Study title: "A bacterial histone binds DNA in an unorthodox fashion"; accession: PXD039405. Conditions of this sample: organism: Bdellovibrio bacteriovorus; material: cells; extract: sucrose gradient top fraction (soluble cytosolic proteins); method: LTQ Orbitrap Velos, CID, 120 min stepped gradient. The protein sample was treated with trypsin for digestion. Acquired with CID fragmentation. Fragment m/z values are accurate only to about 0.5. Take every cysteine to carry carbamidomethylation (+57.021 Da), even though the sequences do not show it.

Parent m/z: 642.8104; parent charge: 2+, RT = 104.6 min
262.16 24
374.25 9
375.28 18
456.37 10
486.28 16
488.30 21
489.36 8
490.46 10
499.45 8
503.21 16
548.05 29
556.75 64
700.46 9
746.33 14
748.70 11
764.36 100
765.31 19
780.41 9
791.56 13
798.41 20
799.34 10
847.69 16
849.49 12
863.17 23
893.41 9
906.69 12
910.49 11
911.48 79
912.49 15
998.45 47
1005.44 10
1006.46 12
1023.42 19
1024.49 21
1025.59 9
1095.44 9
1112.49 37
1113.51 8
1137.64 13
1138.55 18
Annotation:
y2 +DK: 262.16
y3 +L: 375.28
y4 +L: 488.30
y6 +EM[Oxidation]: 764.36
y7 +F: 911.48
y7++: 456.37
y8 +S: 998.45
y9 +N: 1112.49
y9++: 556.75
b4: 374.25
b8: 910.49
b9 +L: 1023.42
b10 +D: 1138.55
y6-H2O: 746.33
b5-H2O: 503.21
b9-H2O: 1005.44
b9-NH3: 1006.46
b8-NH3 or y7-H2O: 893.41
y4 13C: 489.36
y6 13C: 765.31
y7 13C: 912.49
y9 13C: 1113.51
ID: ATNSFEM[Oxidation]LLDK, 70%; alternatively ATNSFEM[Oxidation]ILDK, 25%
Mass alone cannot separate the I and L versions.